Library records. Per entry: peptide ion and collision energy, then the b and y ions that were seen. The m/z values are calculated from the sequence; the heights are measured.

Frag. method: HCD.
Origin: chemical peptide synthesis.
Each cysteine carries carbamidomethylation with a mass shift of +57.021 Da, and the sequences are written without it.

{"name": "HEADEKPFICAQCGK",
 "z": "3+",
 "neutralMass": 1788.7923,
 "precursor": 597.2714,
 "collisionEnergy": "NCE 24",
 "ions": [[147.113,9,"y1"],[204.134,6,"y2"],[267.109,56,"b2"],[338.146,5,"b3"],[355.659,5,"b6^2+"],[364.165,12,"y3"],[404.185,11,"b7^2+"],[453.173,37,"b4"],[477.719,30,"b8^2+"],[492.223,4,"y4"],[534.261,29,"b9^2+"],[540.752,87,"y9^2+"],[563.261,13,"y5"],[582.215,32,"b5"],[604.799,7,"y10^2+"],[614.277,15,"b10^2+"],[649.795,3,"b11^2+"],[669.321,45,"y11^2+"],[710.310,37,"b6"],[713.825,7,"b12^2+"],[723.291,45,"y6"],[726.834,9,"y12^2+"],[762.353,100,"y13^2+"],[793.840,5,"b13^2+"],[822.351,3,"b14^2+"],[826.874,85,"y14^2+"],[836.375,35,"y7"],[983.444,14,"y8"],[1080.496,44,"y9"]]}

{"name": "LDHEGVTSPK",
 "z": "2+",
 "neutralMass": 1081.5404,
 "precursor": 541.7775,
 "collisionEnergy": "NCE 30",
 "ions": [[147.113,8,"y1"],[229.118,2,"b2"],[244.166,34,"y2"],[331.198,8,"y3"],[366.177,17,"b3"],[427.722,100,"y8^2+"],[432.245,6,"y4"],[485.235,29,"y9^2+"],[495.220,10,"b4"],[552.241,2,"b5"],[588.335,28,"y6"],[651.310,8,"b6"],[717.378,27,"y7"],[839.389,6,"b8"],[854.437,8,"y8"],[969.464,3,"y9"]]}

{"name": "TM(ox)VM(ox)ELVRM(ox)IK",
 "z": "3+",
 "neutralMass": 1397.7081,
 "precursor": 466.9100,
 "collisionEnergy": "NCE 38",
 "ions": [[147.113,100,"y1"],[249.090,51,"b2"],[260.197,19,"y2"],[348.159,6,"b3"],[388.247,28,"y6^2+"],[407.232,21,"y3"],[452.768,26,"y7^2+"],[526.286,33,"y8^2+"],[563.333,32,"y4"],[575.820,25,"y9^2+"],[662.402,29,"y5"],[775.486,29,"y6"],[904.528,33,"y7"],[1051.564,7,"y8"]]}

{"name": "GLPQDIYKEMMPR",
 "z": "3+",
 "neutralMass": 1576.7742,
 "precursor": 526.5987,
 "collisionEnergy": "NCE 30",
 "ions": [[171.113,12,"b2"],[175.119,4,"y1"],[272.172,11,"y2"],[396.199,3,"y6^2+"],[403.212,7,"y3"],[477.730,3,"y7^2+"],[534.253,16,"y4"],[591.786,15,"y9^2+"],[655.815,16,"y10^2+"],[663.295,21,"y5"],[704.342,100,"y11^2+"],[791.390,11,"y6"],[954.454,12,"y7"],[1067.538,4,"y8"],[1182.565,10,"y9"],[1310.623,1,"y10"]]}

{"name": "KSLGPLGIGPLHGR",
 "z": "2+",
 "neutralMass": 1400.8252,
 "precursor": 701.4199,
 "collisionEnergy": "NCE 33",
 "ions": [[175.119,29,"y1"],[216.134,12,"b2"],[232.140,27,"y2"],[329.218,11,"b3"],[369.199,14,"y3"],[386.240,15,"b4"],[403.735,8,"y8^2+"],[508.804,18,"y10^2+"],[537.314,21,"y11^2+"],[579.336,23,"y5"],[593.856,18,"y12^2+"],[596.377,7,"b6"],[636.358,100,"y6"],[637.372,38,"y13^2+"],[653.398,8,"b7"],[749.442,29,"y7"],[766.482,11,"b8"],[806.463,65,"y8"],[919.547,12,"y9"],[920.556,8,"b10"],[1016.600,82,"y10"],[1073.621,91,"y11"],[1170.699,7,"b12"],[1186.705,21,"y12"],[1273.738,39,"y13"]]}

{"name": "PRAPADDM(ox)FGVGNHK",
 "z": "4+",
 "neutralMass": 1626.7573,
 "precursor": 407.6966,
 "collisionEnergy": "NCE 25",
 "ions": [[147.113,8,"y1"],[163.103,4,"b3^2+"],[211.629,14,"b4^2+"],[228.122,8,"y4^2+"],[247.148,24,"b5^2+"],[254.161,15,"b2"],[277.656,7,"y5^2+"],[284.172,12,"y2"],[304.661,28,"b6^2+"],[306.167,13,"y6^2+"],[325.198,41,"b3"],[340.824,5,"y9^3+"],[362.175,59,"b7^2+"],[379.166,5,"y10^3+"],[379.701,15,"y7^2+"],[398.215,6,"y3"],[435.196,4,"y12^3+"],[435.692,100,"b8^2+"],[453.219,16,"y8^2+"],[455.236,100,"y4"],[493.288,18,"b5"],[509.227,7,"b9^2+"],[510.732,25,"y9^2+"],[510.909,5,"y14^3+"],[537.737,26,"b10^2+"],[554.305,46,"y5"],[568.245,53,"y10^2+"],[603.764,19,"y11^2+"],[608.315,15,"b6"],[611.326,57,"y6"],[723.342,24,"b7"],[758.394,16,"y7"],[870.377,12,"b8"]]}

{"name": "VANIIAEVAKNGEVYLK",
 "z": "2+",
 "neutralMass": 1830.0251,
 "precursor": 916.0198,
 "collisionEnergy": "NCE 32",
 "ions": [[147.113,24,"y1"],[171.113,22,"b2"],[260.197,24,"y2"],[285.156,100,"b3"],[398.240,59,"b4"],[423.260,20,"y3"],[511.324,15,"b5"],[522.329,11,"y4"],[582.361,4,"b6"],[655.359,22,"b13^2+"],[660.862,7,"y12^2+"],[708.393,7,"y6"],[711.404,17,"b7"],[717.404,13,"y13^2+"],[773.946,9,"y14^2+"],[810.472,9,"b8"],[822.436,24,"y7"],[830.967,15,"y15^2+"],[866.486,9,"y16^2+"],[881.509,7,"b9"],[950.531,22,"y8"],[1021.568,37,"y9"],[1120.636,28,"y10"],[1249.679,24,"y11"],[1309.711,15,"b13"],[1320.716,78,"y12"],[1433.800,41,"y13"]]}

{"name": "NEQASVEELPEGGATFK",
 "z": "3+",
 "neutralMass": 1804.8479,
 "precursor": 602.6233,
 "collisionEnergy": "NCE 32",
 "ions": [[147.113,39,"y1"],[244.093,24,"b2"],[372.151,14,"b3"],[403.706,61,"y8^2+"],[443.188,16,"b4"],[530.221,18,"b5"],[580.309,16,"y6"],[629.289,18,"b6"],[709.352,14,"y7"],[758.332,25,"b7"],[806.404,100,"y8"],[887.374,24,"b8"]]}

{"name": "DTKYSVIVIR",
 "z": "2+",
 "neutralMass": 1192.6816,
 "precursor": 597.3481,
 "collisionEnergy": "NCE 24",
 "ions": [[175.119,6,"y1"],[217.082,3,"b2"],[288.203,3,"y2"],[345.177,12,"b3"],[387.271,7,"y3"],[489.311,56,"y8^2+"],[500.355,13,"y4"],[508.240,19,"b4"],[539.835,100,"y9^2+"],[595.272,5,"b5"],[599.424,13,"y5"],[686.456,60,"y6"],[694.341,5,"b6"],[807.425,3,"b7"],[849.519,94,"y7"],[977.614,7,"y8"],[1019.577,2,"b9"]]}

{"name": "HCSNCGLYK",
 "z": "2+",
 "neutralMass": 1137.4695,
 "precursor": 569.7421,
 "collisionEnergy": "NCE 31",
 "ions": [[147.113,49,"y1"],[298.097,40,"b2"],[310.176,52,"y2"],[330.105,5,"b5^2+"],[358.616,11,"b6^2+"],[480.282,6,"y4"],[501.213,7,"y8^2+"],[640.312,10,"y5"],[659.202,7,"b5"],[716.224,37,"b6"],[754.355,9,"y6"],[829.308,71,"b7"],[841.387,52,"y7"],[992.371,18,"b8"],[1001.418,100,"y8"]]}

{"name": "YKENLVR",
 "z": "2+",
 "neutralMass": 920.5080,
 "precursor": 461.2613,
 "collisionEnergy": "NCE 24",
 "ions": [[175.119,9,"y1"],[274.187,3,"y2"],[292.166,23,"b2"],[379.730,41,"y6^2+"],[387.271,3,"y3"],[421.208,6,"b3"],[501.314,17,"y4"],[630.357,100,"y5"],[648.335,2,"b5"],[747.404,2,"b6"],[758.452,8,"y6"]]}

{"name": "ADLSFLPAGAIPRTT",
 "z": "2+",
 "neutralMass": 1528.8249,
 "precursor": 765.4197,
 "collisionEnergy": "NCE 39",
 "ions": [[187.071,11,"b2"],[300.155,18,"b3"],[377.214,1,"y3"],[387.187,8,"b4"],[442.253,4,"y9^2+"],[474.267,30,"y4"],[534.256,5,"b5"],[587.351,6,"y5"],[658.388,3,"y6"],[715.410,12,"y7"],[786.447,10,"y8"],[883.500,100,"y9"],[996.584,13,"y10"],[1143.652,5,"y11"],[1230.684,4,"y12"]]}

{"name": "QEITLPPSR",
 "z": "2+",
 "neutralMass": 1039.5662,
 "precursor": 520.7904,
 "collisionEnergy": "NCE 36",
 "ions": [[175.119,12,"y1"],[228.632,9,"y4^2+"],[258.108,15,"b2"],[262.151,1,"y2"],[359.204,10,"y3"],[371.193,4,"b3"],[456.257,100,"y4"],[472.240,1,"b4"],[569.341,21,"y5"],[670.388,56,"y6"],[783.472,40,"y7"],[912.515,5,"y8"]]}